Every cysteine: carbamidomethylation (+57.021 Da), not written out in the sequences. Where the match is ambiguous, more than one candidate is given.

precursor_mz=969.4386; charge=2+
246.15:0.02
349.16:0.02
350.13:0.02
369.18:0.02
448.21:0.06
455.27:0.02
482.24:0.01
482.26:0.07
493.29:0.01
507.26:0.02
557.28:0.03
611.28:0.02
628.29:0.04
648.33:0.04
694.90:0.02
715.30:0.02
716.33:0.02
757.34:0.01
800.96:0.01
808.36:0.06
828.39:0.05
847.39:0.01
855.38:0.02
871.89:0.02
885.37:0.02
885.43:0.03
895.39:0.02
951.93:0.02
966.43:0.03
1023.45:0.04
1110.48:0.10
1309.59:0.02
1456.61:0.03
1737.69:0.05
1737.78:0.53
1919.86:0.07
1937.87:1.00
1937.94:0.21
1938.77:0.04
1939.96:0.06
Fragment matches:
448.21 → y4
648.33 → y6
808.36 → y7
895.39 → y8
966.43 → y9
1023.45 → y10
1110.48 → y11
1309.59 → y13
1456.61 → y14
1737.78 → y17
482.26 → b5
828.39 → b8
611.28 → b6-18
1937.87 → precursor
Top hit: EAPAIM[Oxidation]QASGASCTVSDAR
Assignment confidence: 0.80
Close rivals: EAPALM[Oxidation]QASGASCTVSDAR - 0.20
Mass alone cannot separate the I and L versions.
Measured neutral mass: 1936.863 Da

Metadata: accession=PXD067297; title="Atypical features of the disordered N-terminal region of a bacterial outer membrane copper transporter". Sample: Caulobacter vibrioides NA1000. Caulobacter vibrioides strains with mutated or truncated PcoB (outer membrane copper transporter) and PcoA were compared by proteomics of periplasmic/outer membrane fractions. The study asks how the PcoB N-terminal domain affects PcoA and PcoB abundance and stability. Experimental condition: strain: NA1000; medium: PYE. Proteins were proteolysed with trypsin. MS instrument: timsTOF Pro.